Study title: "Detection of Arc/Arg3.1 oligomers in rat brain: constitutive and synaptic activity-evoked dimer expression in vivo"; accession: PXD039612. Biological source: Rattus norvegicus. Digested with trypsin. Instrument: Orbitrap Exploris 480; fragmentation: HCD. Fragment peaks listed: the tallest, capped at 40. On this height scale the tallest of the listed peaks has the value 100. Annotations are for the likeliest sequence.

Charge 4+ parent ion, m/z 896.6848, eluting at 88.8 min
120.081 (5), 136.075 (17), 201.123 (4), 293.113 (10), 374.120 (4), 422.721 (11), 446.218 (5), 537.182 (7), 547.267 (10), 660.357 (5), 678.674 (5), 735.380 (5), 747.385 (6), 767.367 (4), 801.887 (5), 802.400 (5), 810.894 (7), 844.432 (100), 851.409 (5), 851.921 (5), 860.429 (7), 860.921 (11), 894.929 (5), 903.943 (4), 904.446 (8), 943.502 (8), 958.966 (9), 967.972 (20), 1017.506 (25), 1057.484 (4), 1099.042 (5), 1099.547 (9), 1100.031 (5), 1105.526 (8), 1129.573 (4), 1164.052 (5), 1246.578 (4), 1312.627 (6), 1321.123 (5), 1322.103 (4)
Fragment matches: 446.218 y3 +PC[Carbamidomethyl]R[Methyl], 547.267 y4 +T, 660.357 y5 +I, 747.385 y6 +S, 844.432 y7 +P, 422.721 y7^2, 943.502 y8 +V, 1129.573 y10 +DA, 735.380 b6, 767.367 b13^2, 810.894 b14^2 +S, 860.429 b15^2 +V, 903.943 b16^2 +S, 967.972 b17^2 +Q, 1017.506 b18^2 +V, 678.674 b18^3, 1099.042 b19^2 +Y, 1321.123 b23^2, 801.887 b14-H2O^2, 851.921 b15-NH3^2, 894.929 b16-H2O^2, 958.966 b17-H2O^2, 201.123 internal-SI, 293.113 internal-YE, 374.120 internal-EED, 537.182 internal-YEED, 120.081 Imm-F, 136.075 Imm-Y, 904.446 b16^2 M+1, 1099.547 b19^2 M+1
Proposed peptides:
- HQQLLDLAQDHFSSVSQVYEEDAVPSITPC[Carbamidomethyl]R[Methyl], probability 85%
- other, probability 15%
Formula: C155H239N43O53S
Share of listed intensity explained: 85%
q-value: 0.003
Protein: Cytochrome b-c1 complex subunit 1, mitochondrial (Uqcrc1, Q68FY0)
Position in protein: 239-269